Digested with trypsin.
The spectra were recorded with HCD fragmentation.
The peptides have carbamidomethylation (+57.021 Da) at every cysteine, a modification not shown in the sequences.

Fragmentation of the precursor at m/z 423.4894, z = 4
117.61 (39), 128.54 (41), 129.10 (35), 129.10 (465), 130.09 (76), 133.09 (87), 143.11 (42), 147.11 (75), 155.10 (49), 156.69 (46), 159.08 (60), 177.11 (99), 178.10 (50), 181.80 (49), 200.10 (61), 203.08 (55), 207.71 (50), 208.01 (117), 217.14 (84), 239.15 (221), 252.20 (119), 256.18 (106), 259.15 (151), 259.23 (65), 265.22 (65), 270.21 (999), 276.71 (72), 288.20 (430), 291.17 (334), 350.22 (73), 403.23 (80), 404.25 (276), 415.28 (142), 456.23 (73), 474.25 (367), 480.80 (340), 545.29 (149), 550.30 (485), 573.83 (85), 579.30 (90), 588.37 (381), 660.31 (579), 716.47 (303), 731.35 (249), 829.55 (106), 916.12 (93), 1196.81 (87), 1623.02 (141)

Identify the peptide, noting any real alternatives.
VRMSADAMLKALLGSK 99%

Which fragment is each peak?
y1 147.11, y3 291.17, y4 404.25, y6 588.37, y7 716.47, y8 829.55, y8++ 415.28, y9++ 480.80, y11++ 573.83, b2 256.18, b4 474.25, b5 545.29, b6 660.31, b7 731.35, y1-H2O 129.10, y1-NH3 130.09, y7-NH3++ 350.22, b2-NH3 239.15, b11-NH3++ 579.30, SA internal 159.08, AM internal 203.08

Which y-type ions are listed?
y1, y3, y4, y6, y7, y8, y9 and y11.